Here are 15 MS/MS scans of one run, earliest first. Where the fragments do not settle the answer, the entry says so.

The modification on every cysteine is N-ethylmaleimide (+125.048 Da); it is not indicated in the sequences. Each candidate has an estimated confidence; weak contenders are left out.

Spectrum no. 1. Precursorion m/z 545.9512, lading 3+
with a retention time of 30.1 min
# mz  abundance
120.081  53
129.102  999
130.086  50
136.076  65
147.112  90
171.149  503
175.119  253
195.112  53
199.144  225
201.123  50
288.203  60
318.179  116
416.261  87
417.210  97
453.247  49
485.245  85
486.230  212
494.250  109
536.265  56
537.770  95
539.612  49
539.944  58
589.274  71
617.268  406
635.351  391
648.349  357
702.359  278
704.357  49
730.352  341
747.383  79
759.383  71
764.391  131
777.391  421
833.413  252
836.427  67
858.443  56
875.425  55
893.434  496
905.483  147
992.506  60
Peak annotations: {"175.119": "y1 +R", "288.203": "y2 +I", "416.261": "y3 +Q", "648.349": "y5 +TM", "777.391": "y6 +E", "905.483": "y7 +K", "453.247": "y7^2", "704.357": "y11^2", "486.230": "b4", "617.268": "b5 +M", "730.352": "b6 +I", "858.443": "b7 +K", "494.250": "b8^2 +E", "759.383": "y6-H2O", "485.245": "b8-H2O^2", "536.265": "b9-NH3^2", "589.274": "a5", "702.359": "a6", "539.612": "precursor-H2O^3", "539.944": "precursor-NH3^3"}
Candidates: {"AREEMIKETMQIR isolated at M+1": 0.99}
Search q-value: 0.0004; Protein: Dehydrogenase/reductase SDR family member 4 (Dhrs4, Q8VID1); Measured neutral mass: 1634.832 Da (M+1 peak); Stretches of unproven order: A1-R2, T9-M10

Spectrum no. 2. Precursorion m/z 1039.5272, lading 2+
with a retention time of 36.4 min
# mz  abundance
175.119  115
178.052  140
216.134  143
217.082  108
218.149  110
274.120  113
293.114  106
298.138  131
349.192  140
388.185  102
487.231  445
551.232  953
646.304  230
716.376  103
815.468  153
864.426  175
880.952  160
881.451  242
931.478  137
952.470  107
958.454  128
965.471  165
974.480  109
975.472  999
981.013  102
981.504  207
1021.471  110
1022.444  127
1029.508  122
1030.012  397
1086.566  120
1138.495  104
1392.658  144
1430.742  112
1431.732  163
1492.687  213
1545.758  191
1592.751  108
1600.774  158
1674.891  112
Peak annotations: {"218.149": "y2 +AK", "349.192": "y3 +M", "1430.742": "y13", "1545.758": "y14 +D", "880.952": "y16^2 +SK", "981.013": "y18^2 +TV", "217.082": "b2 +DT", "646.304": "b6", "1086.566": "b10", "864.426": "b16^2", "965.471": "b18^2 +MA", "487.231": "y9-NH3^2", "298.138": "b3-H2O", "1029.508": "precursor-H2O^2", "1030.012": "precursor-NH3^2", "881.451": "y16^2 13C"}
Candidates: {"DTVSKDNGIRPSSLEQMAK isolated at M+2": 0.99}
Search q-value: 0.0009; Protein: Trifunctional enzyme subunit beta, mitochondrial (Hadhb, Q60587); Measured neutral mass: 2077.040 Da (M+2 peak); Stretches of unproven order: S4-K5, N7-R10, P11-Q16

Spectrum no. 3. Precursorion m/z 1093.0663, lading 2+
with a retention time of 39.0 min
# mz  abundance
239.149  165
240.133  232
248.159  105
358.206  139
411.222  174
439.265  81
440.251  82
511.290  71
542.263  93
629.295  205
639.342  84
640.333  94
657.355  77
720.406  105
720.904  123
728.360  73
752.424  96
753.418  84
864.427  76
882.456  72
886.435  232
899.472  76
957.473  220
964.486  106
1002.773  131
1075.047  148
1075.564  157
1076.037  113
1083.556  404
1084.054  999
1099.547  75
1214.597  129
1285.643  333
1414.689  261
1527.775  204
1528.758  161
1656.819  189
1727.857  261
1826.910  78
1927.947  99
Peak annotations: {"248.159": "y2 +TK", "411.222": "y3 +Y", "542.263": "y4 +M", "629.295": "y5 +S", "728.360": "y6 +V", "886.435": "y8 +GT", "957.473": "y9 +A", "1214.597": "y11 +EK", "1285.643": "y12 +A", "1414.689": "y13 +E", "1527.775": "y14 +L", "1656.819": "y15 +E", "1727.857": "y16 +A", "864.427": "y16^2", "1826.910": "y17 +V", "1927.947": "y18 +T", "964.486": "y18^2", "358.206": "b3 +QKT", "657.355": "b6 +VAE", "899.472": "b8 +LE", "1099.547": "b10 +AE", "239.149": "b2-H2O", "240.133": "b2-NH3", "439.265": "b4-H2O", "440.251": "b4-NH3", "511.290": "b5-NH3", "639.342": "b6-H2O", "640.333": "b6-NH3", "752.424": "b7-H2O", "753.418": "b7-NH3", "882.456": "b8-NH3", "1083.556": "precursor-H2O^2", "1084.054": "precursor-NH3^2"}
Candidates: {"QKTVAELEAEKAGTVSMYTK isolated at M+1": 0.99}
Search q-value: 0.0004; Protein: proton-translocating NAD(P)(+) transhydrogenase (Nnt, A0A8I6A0P0); Measured neutral mass: 2184.118 Da (M+1 peak); Stretches of unproven order: Q1-K2, G13-T14, T19-K20

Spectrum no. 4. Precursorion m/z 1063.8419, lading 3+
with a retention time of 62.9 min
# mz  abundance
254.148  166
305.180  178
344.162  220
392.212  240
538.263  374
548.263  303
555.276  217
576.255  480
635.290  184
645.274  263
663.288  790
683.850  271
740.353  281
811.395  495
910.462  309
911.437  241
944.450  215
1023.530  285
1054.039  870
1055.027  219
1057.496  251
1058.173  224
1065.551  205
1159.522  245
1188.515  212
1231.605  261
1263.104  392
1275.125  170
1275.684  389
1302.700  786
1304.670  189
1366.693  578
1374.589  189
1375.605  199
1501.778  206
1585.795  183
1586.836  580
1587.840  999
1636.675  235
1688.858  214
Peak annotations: {"305.180": "y3 +TGK", "392.212": "y4 +S", "555.276": "y5 +Y", "740.353": "y7 +GQ", "811.395": "y8 +A", "910.462": "y9 +V", "1023.530": "y10 +L", "1366.693": "y13 +PM(ox)V", "683.850": "y13^2", "1263.104": "y24^2", "576.255": "b5", "663.288": "b6 +S", "944.450": "b9 +PAL", "1188.515": "b11 +ED", "1374.589": "b13 +AD", "1636.675": "b15 +FD", "1302.700": "y13-CH4SO", "645.274": "b6-H2O", "635.290": "a6", "1057.496": "precursor-NH3^3", "344.162": "internal PM(ox)V"}
Candidates: {"FGSFHSPALEDADFDGKPM(ox)VLVAGQYSTGK isolated at M+2": 0.90}
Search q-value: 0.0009; Protein: EH domain-containing protein 2 (Ehd2, Q4V8H8); Measured neutral mass: 3188.504 Da (M+2 peak); Stretches of unproven order: F1-H5, P7-L9, E10-D11, A12-D13, F14-D15, G16-K17, P18-V20, G24-Q25, T28-K30

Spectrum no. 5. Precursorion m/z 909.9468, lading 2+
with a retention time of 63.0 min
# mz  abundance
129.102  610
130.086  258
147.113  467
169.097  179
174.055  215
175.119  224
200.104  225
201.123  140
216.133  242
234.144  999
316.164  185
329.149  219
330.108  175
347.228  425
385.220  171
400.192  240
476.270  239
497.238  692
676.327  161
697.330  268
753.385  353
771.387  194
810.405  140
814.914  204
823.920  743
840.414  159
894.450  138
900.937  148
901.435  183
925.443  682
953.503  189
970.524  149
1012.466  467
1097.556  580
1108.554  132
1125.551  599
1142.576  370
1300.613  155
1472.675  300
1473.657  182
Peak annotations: {"147.113": "y1 +K", "234.144": "y2 +S", "347.228": "y3 +I", "476.270": "y4 +E", "894.450": "y7 +SLW(diox)", "823.920": "y14^2", "400.192": "b4", "497.238": "b5 +P", "697.330": "b7 +AE", "810.405": "b8 +I", "925.443": "b9 +D", "1012.466": "b10 +S", "1125.551": "b11 +L", "1472.675": "b13 +W(diox)E", "129.102": "y1-H2O", "130.086": "y1-NH3", "216.133": "y2-H2O", "676.327": "y5-H2O", "814.914": "y14-H2O^2", "1097.556": "a11", "900.937": "precursor-H2O^2", "901.435": "precursor-NH3^2", "169.097": "internal PA", "201.123": "internal SL"}
Candidates: {"GDARPAEIDSLW(diox)EISK": 0.90}
Precursor mass error: -0.3 ppm; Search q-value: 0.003; Protein: NADH dehydrogenase [ubiquinone] flavoprotein 1, mitochondrial (Ndufv1, A0A8I6ALF5); Measured neutral mass: 1817.879 Da; Stretches of unproven order: G1-D2, A3-R4, A6-E7

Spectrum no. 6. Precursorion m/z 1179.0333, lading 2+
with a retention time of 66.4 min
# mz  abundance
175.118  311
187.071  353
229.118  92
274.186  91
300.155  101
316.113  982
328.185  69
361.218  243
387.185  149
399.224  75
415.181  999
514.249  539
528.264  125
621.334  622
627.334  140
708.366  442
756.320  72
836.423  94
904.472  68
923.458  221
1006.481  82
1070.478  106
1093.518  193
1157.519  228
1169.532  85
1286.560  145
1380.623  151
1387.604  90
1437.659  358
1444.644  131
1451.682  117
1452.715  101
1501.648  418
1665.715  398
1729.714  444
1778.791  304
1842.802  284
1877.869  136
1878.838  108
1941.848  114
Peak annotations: {"175.118": "y1 +R", "274.186": "y2 +V", "361.218": "y3 +S", "621.334": "y5 +PY", "708.366": "y6 +S", "836.423": "y7 +Q", "923.458": "y8 +S", "1157.519": "y10 +SM(ox)", "1387.604": "y12 +TE", "1444.644": "y13 +G", "1501.648": "y14 +G", "1729.714": "y15 +C", "1842.802": "y16 +L", "1941.848": "y17 +V", "187.071": "b2 +DA", "316.113": "b3 +E", "415.181": "b4 +V", "514.249": "b5 +V", "627.334": "b6 +L", "1070.478": "b10", "1286.560": "b12 +ES", "1093.518": "y10-CH4SO", "1437.659": "y14-CH4SO", "1665.715": "y15-CH4SO", "1778.791": "y16-CH4SO", "1877.869": "y17-CH4SO", "387.185": "a4", "229.118": "internal EV", "300.155": "internal AEV", "328.185": "internal EVV", "399.224": "internal AEVV"}
Candidates: {"DAEVVLCGGTESM(ox)SQSPYSVR isolated at M+1": 0.99}
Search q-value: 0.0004; Protein: 3-ketoacyl-CoA thiolase, mitochondrial (Acaa2, P13437); Measured neutral mass: 2356.052 Da (M+1 peak); Stretches of unproven order: D1-A2, P17-Y18

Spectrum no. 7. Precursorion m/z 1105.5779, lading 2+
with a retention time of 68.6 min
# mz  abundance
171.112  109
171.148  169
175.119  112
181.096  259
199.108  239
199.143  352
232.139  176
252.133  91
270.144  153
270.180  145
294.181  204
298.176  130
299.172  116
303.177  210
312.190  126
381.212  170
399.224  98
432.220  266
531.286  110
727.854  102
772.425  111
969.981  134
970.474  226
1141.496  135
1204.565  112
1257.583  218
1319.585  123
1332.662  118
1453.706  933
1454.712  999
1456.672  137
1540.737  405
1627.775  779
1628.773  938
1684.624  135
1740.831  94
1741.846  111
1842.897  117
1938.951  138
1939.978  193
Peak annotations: {"175.119": "y1 +R", "232.139": "y2 +G", "303.177": "y3 +A", "432.220": "y4 +E", "531.286": "y5 +V", "772.425": "y7 +QL", "1257.583": "y10 +CQE", "1453.706": "y12 +PV", "1540.737": "y13 +S", "1627.775": "y14 +S", "1938.951": "y17 +PTI", "969.981": "y17^2", "199.143": "b2 +VV", "270.180": "b3 +A", "171.148": "a2", "171.112": "internal VA", "181.096": "internal PT-H2O", "199.108": "internal PT", "252.133": "internal APT-H2O", "270.144": "internal APT", "294.181": "internal PTI-H2O", "312.190": "internal PTI", "399.224": "internal PTIS", "970.474": "y17^2 13C", "1454.712": "y12 13C", "1628.773": "y14 13C"}
Candidates: {"VVAPTISSPVCQEQLVEAGR isolated at M+2": 0.99}
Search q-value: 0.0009; Measured neutral mass: 2209.141 Da (M+2 peak); Stretches of unproven order: P4-I6, P9-V10, C11-E13, Q14-L15

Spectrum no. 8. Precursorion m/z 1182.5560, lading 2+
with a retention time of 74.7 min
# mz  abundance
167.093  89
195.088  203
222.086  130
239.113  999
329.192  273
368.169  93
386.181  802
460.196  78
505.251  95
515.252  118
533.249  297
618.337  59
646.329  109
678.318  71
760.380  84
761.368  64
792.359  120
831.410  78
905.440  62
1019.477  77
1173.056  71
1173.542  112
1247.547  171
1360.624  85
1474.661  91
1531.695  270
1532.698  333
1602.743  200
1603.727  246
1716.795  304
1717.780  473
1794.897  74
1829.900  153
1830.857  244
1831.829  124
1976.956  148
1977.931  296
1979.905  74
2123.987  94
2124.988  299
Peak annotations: {"329.192": "y3 +GPR", "515.252": "y5 +GE", "678.318": "y6 +Y", "792.359": "y7 +N", "905.440": "y8 +L", "1019.477": "y9 +N", "1247.547": "y10 +C", "1360.624": "y11 +L", "1474.661": "y12 +N", "1531.695": "y13 +G", "1602.743": "y14 +A", "1716.795": "y15 +N", "1976.956": "y17 +FL", "2123.987": "y18 +F", "239.113": "b2 +TH", "386.181": "b3 +F", "533.249": "b4 +F", "646.329": "b5 +L", "760.380": "b6 +N", "831.410": "b7 +A", "368.169": "b3-H2O", "1830.857": "b15-NH3", "505.251": "a4", "618.337": "a5", "1173.056": "precursor-NH3^2", "1532.698": "y13 13C", "2124.988": "y18 13C"}
Candidates: {"THFFLNAGNLCNLNYGEGPR isolated at M+2": 0.98}
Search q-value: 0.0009; Protein: Sorting and assembly machinery component 50 homolog (Samm50, Q6AXV4); Measured neutral mass: 2363.097 Da (M+2 peak); Stretches of unproven order: T1-H2, G16-E17, G18-R20

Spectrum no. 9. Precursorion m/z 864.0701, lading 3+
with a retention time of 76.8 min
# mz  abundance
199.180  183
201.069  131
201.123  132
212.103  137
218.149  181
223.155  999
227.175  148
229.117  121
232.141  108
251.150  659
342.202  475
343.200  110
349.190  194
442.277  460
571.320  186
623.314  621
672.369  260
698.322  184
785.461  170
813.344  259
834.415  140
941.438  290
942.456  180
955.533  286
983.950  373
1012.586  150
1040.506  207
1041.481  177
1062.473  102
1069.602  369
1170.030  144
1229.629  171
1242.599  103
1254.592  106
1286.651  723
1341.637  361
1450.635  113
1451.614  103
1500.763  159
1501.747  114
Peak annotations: {"218.149": "y2 +AK", "349.190": "y3 +M", "698.322": "y6 +AYD", "813.344": "y7 +D", "941.438": "y8 +K", "1040.506": "y9 +V", "1254.592": "y11 +DV", "1341.637": "y12 +S", "983.950": "y17^2", "1170.030": "y21^2", "251.150": "b2 +HI", "623.314": "b6", "834.415": "b8 +PN", "1062.473": "b9 +C", "1450.635": "b13", "201.123": "y2-NH3", "223.155": "a2", "212.103": "internal PN", "229.117": "internal ID", "343.200": "internal VKD"}
Candidates: {"HIGSIDPNCSVSDVVKDAYDMAK isolated at M+1": 0.99}
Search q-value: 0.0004; Protein: [Pyruvate dehydrogenase (acetyl-transferring)] kinase isozyme 2, mitochondrial (Pdk2, Q64536); Measured neutral mass: 2589.188 Da (M+1 peak); Stretches of unproven order: H1-I2, G3-D6, P7-N8, S10-V11, A18-D20, A22-K23

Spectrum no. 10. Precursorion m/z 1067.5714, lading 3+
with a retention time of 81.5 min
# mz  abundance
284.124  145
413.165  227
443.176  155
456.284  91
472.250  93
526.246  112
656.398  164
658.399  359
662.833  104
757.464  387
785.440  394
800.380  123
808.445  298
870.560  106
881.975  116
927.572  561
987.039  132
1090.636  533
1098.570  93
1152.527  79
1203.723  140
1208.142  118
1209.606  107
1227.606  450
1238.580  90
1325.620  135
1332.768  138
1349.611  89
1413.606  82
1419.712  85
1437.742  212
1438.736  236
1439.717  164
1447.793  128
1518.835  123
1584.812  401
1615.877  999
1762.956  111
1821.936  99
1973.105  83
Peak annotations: {"658.399": "y6", "757.464": "y7 +V", "870.560": "y8 +I", "927.572": "y9 +G", "1090.636": "y10 +Y", "1203.723": "y11 +L", "1332.768": "y12 +E", "1447.793": "y13 +D", "1518.835": "y14 +A", "1615.877": "y15 +P", "808.445": "y15^2", "1762.956": "y16 +F", "881.975": "y16^2", "1973.105": "y18 +PL", "987.039": "y18^2", "1208.142": "y22^2", "456.284": "b4", "656.398": "b6 +TV", "785.440": "b7 +E", "1098.570": "b10 +PSE", "1227.606": "b11 +E", "662.833": "b12^2 +P", "1437.742": "b13 +L", "1584.812": "b14 +F", "1209.606": "b11-H2O", "1419.712": "b13-H2O", "284.124": "internal PAD", "413.165": "internal PADE", "443.176": "internal EPSE", "1438.736": "b13 13C"}
Candidates: {"KLDVTVEPSEEPLFPADELYGIVGANLKR isolated at M+1": 0.99}
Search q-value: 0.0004; Measured neutral mass: 3199.692 Da (M+1 peak); Stretches of unproven order: K1-V4, T5-V6, P8-E10, G24-R29

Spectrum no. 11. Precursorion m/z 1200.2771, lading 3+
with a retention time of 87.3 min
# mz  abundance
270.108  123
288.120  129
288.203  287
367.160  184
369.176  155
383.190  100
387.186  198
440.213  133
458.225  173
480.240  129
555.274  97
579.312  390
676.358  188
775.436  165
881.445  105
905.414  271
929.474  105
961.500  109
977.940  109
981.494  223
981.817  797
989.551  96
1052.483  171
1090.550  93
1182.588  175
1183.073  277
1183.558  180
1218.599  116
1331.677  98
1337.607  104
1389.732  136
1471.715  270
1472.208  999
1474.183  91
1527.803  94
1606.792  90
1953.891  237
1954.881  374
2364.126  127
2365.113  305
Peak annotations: {"905.414": "y8", "1052.483": "y9 +F", "1953.891": "y16", "2364.126": "y20", "1182.588": "y20^2", "1471.715": "y26^2", "288.120": "b3 +ADT", "387.186": "b4 +V", "458.225": "b5 +A", "555.274": "b6 +P", "270.108": "b3-H2O", "369.176": "b4-H2O", "440.213": "b5-H2O", "367.160": "internal PPGD", "383.190": "internal PGDL", "579.312": "internal PPGDLV", "1472.208": "y26^2 13C", "1954.881": "y16 13C", "2365.113": "y20 13C"}
Candidates: {"ADTVAPVPPGDLVPISIPEVYEHFFPEEGFGNR isolated at M+3": 0.85}
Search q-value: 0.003; Protein: Similar to RIKEN cDNA 2310042D19 (Perm1, A6IUW7); Measured neutral mass: 3597.809 Da (M+3 peak); Stretches of unproven order: A1-T3, P8-V13, P14-I17, P18-F24, P26-R33

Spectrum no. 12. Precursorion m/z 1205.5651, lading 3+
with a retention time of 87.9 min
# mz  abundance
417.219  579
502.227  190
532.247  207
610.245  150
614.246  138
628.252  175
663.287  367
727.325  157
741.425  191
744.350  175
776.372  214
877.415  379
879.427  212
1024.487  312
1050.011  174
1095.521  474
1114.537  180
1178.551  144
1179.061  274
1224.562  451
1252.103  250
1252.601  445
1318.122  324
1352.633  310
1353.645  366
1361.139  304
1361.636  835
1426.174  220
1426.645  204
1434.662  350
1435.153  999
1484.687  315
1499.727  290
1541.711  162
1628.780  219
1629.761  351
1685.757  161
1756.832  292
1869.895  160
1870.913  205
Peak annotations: {"417.219": "y3 +QNR", "532.247": "y4 +D", "663.287": "y5 +M", "776.372": "y6 +I", "877.415": "y7 +T", "1024.487": "y8 +F", "1095.521": "y9 +A", "1224.562": "y10 +E", "1499.727": "y12 +FK", "1628.780": "y13 +E", "1756.832": "y14 +Q", "1869.895": "y15 +I", "1050.011": "y17^2 +TQ", "1114.537": "y18^2 +Q(deam)", "1179.061": "y19^2 +E", "1252.601": "y20^2 +F", "1318.122": "y21^2 +M", "1361.636": "y22^2 +S", "1435.153": "y23^2 +F", "1484.687": "y24^2 +V", "1541.711": "y25^2 +N", "1685.757": "y29^2", "744.350": "b8", "1352.633": "y22-H2O^2", "1426.174": "y23-H2O^2", "1426.645": "y23-NH3^2", "628.252": "b7-NH3", "727.325": "b8-NH3", "1870.913": "y15 13C"}
Candidates: {"LEGGSSNVFSMFEQ(deam)TQIQEFKEAFTIMDQNR isolated at M+2": 0.85, "LEGGSSNVFSMFEQTQ(deam)IQEFKEAFTIMDQNR isolated at M+2": 0.05}
Measured neutral mass: 3613.673 Da (M+2 peak); Stretches of unproven order: L1-E2, G3-S6, T15-Q16, F20-K21, Q29-R31

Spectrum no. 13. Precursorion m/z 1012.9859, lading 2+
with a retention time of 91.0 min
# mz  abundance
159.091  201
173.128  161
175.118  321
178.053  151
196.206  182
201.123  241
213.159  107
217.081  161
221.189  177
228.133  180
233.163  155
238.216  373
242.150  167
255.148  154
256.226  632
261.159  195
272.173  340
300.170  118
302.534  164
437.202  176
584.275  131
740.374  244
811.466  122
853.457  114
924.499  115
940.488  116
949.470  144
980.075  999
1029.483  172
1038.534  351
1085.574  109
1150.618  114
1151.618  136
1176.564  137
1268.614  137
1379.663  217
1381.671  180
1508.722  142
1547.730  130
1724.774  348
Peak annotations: {"175.118": "y1 +R", "740.374": "y6", "853.457": "y7 +I", "924.499": "y8 +A", "1038.534": "y9 +N", "1151.618": "y10 +I", "1379.663": "y11 +C", "1508.722": "y12 +E", "1724.774": "y14 +SE", "300.170": "b2 +WL", "272.173": "a2", "159.091": "imm W"}
Candidates: {"WLSEECINAIMSFVTR isolated at M+1": 0.99}
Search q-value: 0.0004; Measured neutral mass: 2023.957 Da (M+1 peak); Stretches of unproven order: W1-L2, S3-E4, M11-T15

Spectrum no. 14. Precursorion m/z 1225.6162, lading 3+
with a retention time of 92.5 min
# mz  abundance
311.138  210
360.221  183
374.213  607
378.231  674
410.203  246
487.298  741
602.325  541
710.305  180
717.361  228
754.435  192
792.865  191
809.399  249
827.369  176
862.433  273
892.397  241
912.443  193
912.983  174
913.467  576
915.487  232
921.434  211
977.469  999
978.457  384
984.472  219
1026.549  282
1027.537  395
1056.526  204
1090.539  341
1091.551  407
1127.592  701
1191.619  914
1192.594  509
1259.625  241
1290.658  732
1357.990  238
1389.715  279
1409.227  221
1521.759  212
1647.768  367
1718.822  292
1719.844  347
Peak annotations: {"374.213": "y4", "487.298": "y5 +L", "602.325": "y6 +D", "862.433": "y8 +M(ox)L", "977.469": "y9 +D", "1090.539": "y10 +L", "1191.619": "y11 +T", "1290.658": "y12 +V", "1389.715": "y13 +V", "311.138": "b2 +YF", "410.203": "b3 +V", "913.467": "y9-CH4SO", "1026.549": "y10-CH4SO", "710.305": "b7-H2O", "809.399": "b8-H2O", "1091.551": "y10 13C"}
Candidates: {"YFVSSGSVTVNADSSVQLLAEEVVTLDM(ox)LDLGAAR isolated at M+2": 0.80, "YFVSSGSVTVN(deam)ADSSVQLLAEEVVTLDM(ox)LDLGAAR isolated at M+1": 0.05}
The 1 Da shift has two readings: isotope or deamidation.
Measured neutral mass: 3673.827 Da (M+2 peak)

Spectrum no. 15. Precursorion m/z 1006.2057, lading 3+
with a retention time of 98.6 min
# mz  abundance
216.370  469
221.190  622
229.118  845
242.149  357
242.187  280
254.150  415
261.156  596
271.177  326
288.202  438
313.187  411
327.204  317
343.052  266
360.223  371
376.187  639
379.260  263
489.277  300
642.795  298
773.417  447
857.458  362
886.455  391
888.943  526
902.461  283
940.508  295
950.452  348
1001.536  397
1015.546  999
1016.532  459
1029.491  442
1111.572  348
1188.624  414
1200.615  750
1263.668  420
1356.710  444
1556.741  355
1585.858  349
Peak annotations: {"261.156": "y2 +NK", "773.417": "y6", "902.461": "y7 +E", "1015.546": "y8 +I", "1356.710": "y11 +NQV", "857.458": "y14^2 +EDL", "1263.668": "y21^2", "229.118": "b2 +DL", "376.187": "b3 +F", "489.277": "b4 +L"}
Candidates: {"DLFLKEEISLLEDLNQVIENRLENK isolated at M+2": 0.90}
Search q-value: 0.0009; Measured neutral mass: 3015.595 Da (M+2 peak); Stretches of unproven order: D1-L2, K5-L11, E12-L14, N15-V17, N20-E23, N24-K25

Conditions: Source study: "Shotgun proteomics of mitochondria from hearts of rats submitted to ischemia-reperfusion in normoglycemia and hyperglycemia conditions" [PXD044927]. Origin (species): Rattus norvegicus. Study of how hyperglycemia affects heart sensitivity to ischemia-reperfusion. Isolated rat hearts were perfused ex vivo with normoglycemic or hyperglycemic Krebs-Henseleit buffer and submitted to ischemia-reperfusion, and cardiac mitochondria were analysed by label-free shotgun proteomics. Conditions of this sample: material: cardiac mitochondria; treatment: ex vivo ischemia-reperfusion; medium: hyperglycemic Krebs-Henseleit buffer. For digestion, trypsin was used. Spectrometer: Q Exactive HF.